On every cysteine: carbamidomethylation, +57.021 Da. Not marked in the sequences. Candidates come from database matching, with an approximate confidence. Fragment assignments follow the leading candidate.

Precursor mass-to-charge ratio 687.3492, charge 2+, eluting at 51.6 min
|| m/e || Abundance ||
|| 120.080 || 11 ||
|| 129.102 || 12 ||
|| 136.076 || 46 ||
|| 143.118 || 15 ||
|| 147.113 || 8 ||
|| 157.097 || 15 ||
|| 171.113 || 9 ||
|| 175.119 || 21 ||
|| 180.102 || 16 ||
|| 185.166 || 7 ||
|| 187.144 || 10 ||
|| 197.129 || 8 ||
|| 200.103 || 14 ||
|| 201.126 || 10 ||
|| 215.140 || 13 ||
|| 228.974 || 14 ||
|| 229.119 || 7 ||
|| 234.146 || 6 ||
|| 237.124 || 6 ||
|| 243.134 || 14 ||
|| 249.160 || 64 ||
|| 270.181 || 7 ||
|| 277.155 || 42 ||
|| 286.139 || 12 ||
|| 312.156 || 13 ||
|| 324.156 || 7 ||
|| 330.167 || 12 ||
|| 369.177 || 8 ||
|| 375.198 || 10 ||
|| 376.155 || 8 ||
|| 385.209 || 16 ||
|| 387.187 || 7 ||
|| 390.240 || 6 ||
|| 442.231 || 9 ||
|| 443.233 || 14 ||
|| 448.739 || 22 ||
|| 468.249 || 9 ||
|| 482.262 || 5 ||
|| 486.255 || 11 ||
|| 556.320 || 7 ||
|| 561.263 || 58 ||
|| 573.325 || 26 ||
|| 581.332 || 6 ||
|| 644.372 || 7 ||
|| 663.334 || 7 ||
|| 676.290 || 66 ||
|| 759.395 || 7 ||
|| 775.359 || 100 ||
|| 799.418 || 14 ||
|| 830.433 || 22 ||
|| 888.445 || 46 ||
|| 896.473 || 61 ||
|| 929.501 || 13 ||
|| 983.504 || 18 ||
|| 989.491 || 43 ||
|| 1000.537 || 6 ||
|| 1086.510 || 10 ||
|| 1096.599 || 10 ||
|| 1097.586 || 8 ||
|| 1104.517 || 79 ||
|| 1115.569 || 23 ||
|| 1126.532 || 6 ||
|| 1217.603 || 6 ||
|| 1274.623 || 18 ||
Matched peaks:
y1 +R 175.119
y3 +AE 375.198
y5 +GE 561.263
y6 +D 676.290
y7 +V 775.359
y8 +L 888.445
y9 +T 989.491
y10 +D 1104.517
y11 +I 1217.603
y12 +G 1274.623
b2 +VG 157.097
b3 +I 270.181
b4 +D 385.209
b5 +T 486.255
y10-18 1086.510
b5-18 468.249
b6-18 581.332
a2 129.102
GI-28 internal 143.118
GI internal 171.113
TL-28 internal 187.144
TL-18 internal 197.129
ID-28 internal 201.126
TL internal 215.140
ID internal 229.119
GID internal 286.139
IDT-18 internal 312.156
IDT internal 330.167
GIDT internal 387.187
Leading candidate: VGIDTLVDGEAER (prob. 0.99)
Molecular formula: C57H96N16O23
Theoretical neutral mass: 1372.6834 Da
Bonds covered: 10 of 12
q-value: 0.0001

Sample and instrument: Recorded for this sample: organism: Metallosphaera javensis; material: whole cells; treatment: none (host monoculture). Cleaved with trypsin. Instrument used: Orbitrap Exploris 480. Fragmentation used: HCD.